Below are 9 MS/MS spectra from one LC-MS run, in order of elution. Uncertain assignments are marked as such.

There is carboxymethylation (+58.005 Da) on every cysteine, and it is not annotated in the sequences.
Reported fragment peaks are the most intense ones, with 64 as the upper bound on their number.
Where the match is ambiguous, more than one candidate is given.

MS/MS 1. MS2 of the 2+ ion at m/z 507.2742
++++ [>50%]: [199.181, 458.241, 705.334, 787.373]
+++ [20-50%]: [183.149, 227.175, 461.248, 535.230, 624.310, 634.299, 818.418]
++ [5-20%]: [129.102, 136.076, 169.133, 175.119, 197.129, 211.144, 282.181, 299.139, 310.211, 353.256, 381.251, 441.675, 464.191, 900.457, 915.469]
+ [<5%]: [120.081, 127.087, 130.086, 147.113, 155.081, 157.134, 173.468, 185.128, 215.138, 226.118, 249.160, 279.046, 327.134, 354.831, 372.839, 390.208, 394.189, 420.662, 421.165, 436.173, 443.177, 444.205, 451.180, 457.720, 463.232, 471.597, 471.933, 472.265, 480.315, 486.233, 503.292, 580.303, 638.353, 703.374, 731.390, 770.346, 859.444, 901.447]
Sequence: LIYYATNR
Confidence: confident, 99%
Molecular formula: C47H72N12O13
Calculated mass: 1012.5342 Da
Precursor error: -0.3 ppm
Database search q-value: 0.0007
Fragment assignments:
136.08,imm Y
175.12,y1
199.18,a2
227.18,b2
390.21,y3
394.19,y6^2
461.25,y4
624.31,y5
770.35,y6-NH3
787.37,y6
900.46,y7
Another precursor seems to contribute: VPLAVACQR (2+), giving b2 197.13, b3 310.21, b4 381.25, y3 464.19, b5 480.32, y4 535.23, y5 634.30, y6 705.33, y7 818.42, y8 915.47

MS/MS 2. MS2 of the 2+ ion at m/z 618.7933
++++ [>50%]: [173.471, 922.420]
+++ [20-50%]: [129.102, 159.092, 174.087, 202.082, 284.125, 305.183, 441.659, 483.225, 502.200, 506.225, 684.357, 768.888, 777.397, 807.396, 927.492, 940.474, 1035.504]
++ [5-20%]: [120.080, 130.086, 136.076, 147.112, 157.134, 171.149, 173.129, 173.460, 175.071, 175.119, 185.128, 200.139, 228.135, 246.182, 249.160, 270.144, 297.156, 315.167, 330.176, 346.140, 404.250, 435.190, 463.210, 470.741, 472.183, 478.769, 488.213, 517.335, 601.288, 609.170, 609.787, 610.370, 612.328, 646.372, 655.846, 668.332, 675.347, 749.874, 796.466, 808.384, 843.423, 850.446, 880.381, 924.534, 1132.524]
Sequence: NSLDCEIVSAK
Confidence: confident, 99%
Molecular formula: C50H85N13O21S
Calculated mass: 1235.5704 Da
Precursor error: +1.4 ppm
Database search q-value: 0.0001
Fragment assignments:
129.10,y1-H2O
130.09,y1-NH3
147.11,y1
174.09,a2
200.14,y2-H2O
202.08,b2
297.16,b3-H2O
305.18,y3
315.17,b3
404.25,y4
517.34,y5
609.79,prec-H2O^2
646.37,y6
807.40,y7
922.42,y8
1035.50,y9

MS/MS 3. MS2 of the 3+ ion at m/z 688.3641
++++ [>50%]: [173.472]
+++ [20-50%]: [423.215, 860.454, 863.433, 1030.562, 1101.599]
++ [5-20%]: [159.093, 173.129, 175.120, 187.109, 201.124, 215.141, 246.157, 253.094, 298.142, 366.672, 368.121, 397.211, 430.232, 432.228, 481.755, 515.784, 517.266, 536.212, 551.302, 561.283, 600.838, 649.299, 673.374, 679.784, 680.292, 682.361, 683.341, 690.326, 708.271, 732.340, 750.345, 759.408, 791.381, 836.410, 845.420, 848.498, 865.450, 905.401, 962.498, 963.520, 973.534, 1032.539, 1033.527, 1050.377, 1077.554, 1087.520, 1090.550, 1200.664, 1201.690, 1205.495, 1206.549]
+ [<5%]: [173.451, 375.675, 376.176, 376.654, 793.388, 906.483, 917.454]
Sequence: HDDPALTLVAGLTSNKPADK
Confidence: confident, 99%
Molecular formula: C89H147N25O31
Calculated mass: 2062.0695 Da
Precursor error: +0.5 ppm
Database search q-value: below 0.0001
Fragment assignments:
215.14,int(LT)
253.09,b2
366.67,b7-H2O^2
368.12,b3
375.68,b7^2
397.21,int(DPAL)
423.22,b8-H2O^2
430.23,y4
481.76,b9^2
515.78,y10^2
517.27,b10^2
536.21,b5
551.30,y11^2
600.84,y12^2
649.30,b6
682.36,prec-H2O^3
732.34,b7-H2O
750.35,b7
759.41,y7
845.42,b8-H2O
848.50,y17^2
860.45,y8
863.43,b8
962.50,b9
963.52,y19^2
973.53,y9
1030.56,y10
1033.53,b10
1090.55,b11
1101.60,y11
1200.66,y12

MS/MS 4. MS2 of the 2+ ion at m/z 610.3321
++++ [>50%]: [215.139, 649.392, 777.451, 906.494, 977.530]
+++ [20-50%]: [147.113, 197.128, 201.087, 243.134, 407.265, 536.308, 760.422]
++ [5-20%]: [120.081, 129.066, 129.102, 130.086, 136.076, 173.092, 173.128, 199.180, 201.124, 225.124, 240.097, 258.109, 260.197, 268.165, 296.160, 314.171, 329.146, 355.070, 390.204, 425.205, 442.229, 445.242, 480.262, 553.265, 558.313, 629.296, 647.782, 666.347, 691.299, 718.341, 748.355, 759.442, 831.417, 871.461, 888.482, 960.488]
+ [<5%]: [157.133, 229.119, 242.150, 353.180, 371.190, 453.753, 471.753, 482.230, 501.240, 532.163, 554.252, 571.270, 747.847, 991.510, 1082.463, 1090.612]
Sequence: ELAEQLEFIK
Confidence: confident, 99%
Molecular formula: C56H90N12O18
Calculated mass: 1218.6496 Da
Precursor error: +0.0 ppm
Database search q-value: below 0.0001
Fragment assignments:
120.08,imm F
129.10,y1-H2O
130.09,y1-NH3
147.11,y1
173.09,int(AE-CO)
201.09,int(AE)
215.14,a2
225.12,b2-H2O
240.10,int(EQ-H2O)
242.15,int(QL)
243.13,b2
258.11,int(EQ)
260.20,y2
296.16,b3-H2O
314.17,b3
329.15,int(AEQ)
353.18,int(EQL-H2O)
371.19,int(EQL)
390.20,int(LEF)
407.27,y3
425.21,b4-H2O
442.23,int(LAEQ)
445.24,y7-NH3^2
453.75,y7^2
480.26,y8-H2O^2
536.31,y4
553.27,b5-H2O
571.27,b5
649.39,y5
666.35,b6-H2O
759.44,y6-H2O
760.42,y6-NH3
777.45,y6
888.48,y7-H2O
906.49,y7
977.53,y8
1090.61,y9

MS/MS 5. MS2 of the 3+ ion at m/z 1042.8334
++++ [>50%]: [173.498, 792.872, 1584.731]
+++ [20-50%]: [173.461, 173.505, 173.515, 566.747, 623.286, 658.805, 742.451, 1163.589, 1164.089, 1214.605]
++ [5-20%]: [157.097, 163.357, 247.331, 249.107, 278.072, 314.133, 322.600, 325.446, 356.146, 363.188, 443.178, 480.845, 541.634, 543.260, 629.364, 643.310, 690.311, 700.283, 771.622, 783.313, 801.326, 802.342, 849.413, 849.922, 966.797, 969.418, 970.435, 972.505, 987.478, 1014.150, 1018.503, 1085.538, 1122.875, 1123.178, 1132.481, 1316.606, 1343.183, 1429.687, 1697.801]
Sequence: SPEEGAETPAYLALLPSDAEGPHGQFVSEK
Confidence: possible, 55%
Alternative assignments: PSEEGAETPAYLALLPSDAEGPHGQFVSEK [unlikely, 35%]
The peaks leave doubt about the order of one residue pair.
Fragment assignments for the first candidate:
157.10,a2
314.13,b3
356.15,int(PEE)
363.19,y3
443.18,b4
629.36,int(PAYLAL)
643.31,y12^2
700.28,b7
783.31,b8-H2O
792.87,y15^2
801.33,b8
849.41,y16^2
849.92,y16^2 13C
969.42,b10
1085.54,y10
1132.48,b11
1163.59,y22^2
1164.09,y22^2 13C
1316.61,b13
1429.69,b14
1584.73,y15
1697.80,y16

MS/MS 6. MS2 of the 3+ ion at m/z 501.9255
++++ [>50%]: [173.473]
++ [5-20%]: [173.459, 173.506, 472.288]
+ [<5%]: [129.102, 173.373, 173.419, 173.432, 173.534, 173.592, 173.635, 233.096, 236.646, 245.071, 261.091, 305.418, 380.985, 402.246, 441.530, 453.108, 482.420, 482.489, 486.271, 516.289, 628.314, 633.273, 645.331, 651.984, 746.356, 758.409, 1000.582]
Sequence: VCPFAGILENGAVR
Confidence: probable, 90%
Molecular formula: C66H106N18O20S
Calculated mass: 1502.7551 Da
Precursor error: -0.3 ppm
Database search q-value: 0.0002
Taxon: Sus scrofa
Fragment assignments:
233.10,a2
261.09,b2
402.25,y4
516.29,y5
633.27,b6
645.33,y6
746.36,b7

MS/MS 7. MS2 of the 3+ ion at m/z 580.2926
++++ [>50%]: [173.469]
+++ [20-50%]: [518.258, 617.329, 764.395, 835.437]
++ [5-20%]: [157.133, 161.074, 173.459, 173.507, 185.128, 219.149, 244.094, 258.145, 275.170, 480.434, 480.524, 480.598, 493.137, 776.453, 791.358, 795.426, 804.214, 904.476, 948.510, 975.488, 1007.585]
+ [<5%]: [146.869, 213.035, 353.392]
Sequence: ALSDADAFLAFVGADQK
Confidence: probable, 90%
Molecular formula: C78H119N19O26
Calculated mass: 1737.8574 Da
Precursor error: -0.8 ppm
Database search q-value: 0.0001
Fragment assignments:
157.13,a2
185.13,b2
244.09,int(DQ)
258.15,y2-NH3
275.17,y2
518.26,y5
617.33,y6
764.40,y7
791.36,b8
835.44,y8
948.51,y9
975.49,b10

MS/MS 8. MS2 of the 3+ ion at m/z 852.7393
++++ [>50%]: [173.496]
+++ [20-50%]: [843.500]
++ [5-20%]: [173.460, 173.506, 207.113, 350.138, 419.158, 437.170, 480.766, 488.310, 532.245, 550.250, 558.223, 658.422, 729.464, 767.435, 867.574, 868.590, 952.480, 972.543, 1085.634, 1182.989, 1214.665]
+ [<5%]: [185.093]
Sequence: SFDSIISSNCTEELENAGIEVLK
Confidence: probable, 90%
Molecular formula: C108H174N26O43S
Calculated mass: 2555.1949 Da
Precursor error: +0.5 ppm
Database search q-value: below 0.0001
Fragment assignments:
207.11,a2
350.14,b3
419.16,b4-H2O
437.17,b4
488.31,y4
532.25,b5-H2O
550.25,b5
658.42,y6
729.46,y7
843.50,y8
972.54,y9
1085.63,y10
1214.67,y11

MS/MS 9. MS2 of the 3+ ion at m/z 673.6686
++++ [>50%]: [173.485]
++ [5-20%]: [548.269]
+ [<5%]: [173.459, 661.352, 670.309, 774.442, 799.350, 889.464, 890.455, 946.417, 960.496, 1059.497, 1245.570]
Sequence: DPSQELEFIADILSQDAK
Confidence: probable, 90%
Molecular formula: C88H139N21O33
Calculated mass: 2017.9844 Da
Precursor error: -0.2 ppm
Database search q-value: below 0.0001
Fragment assignments:
548.27,y5
661.35,y6
670.31,b6
774.44,y7
799.35,b7
889.46,y8
946.42,b8
960.50,y9
1059.50,b9
1245.57,b11

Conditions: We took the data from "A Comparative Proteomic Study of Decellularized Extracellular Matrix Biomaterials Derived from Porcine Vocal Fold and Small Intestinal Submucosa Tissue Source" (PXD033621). Sample source (organism): Sus scrofa. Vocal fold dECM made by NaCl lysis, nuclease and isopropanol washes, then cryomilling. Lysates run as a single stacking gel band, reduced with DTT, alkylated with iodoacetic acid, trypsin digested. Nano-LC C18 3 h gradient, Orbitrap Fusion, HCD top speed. The sample: material: vocal fold; treatment: native (not decellularized). Digestion was done with trypsin. Instrument: Orbitrap Fusion.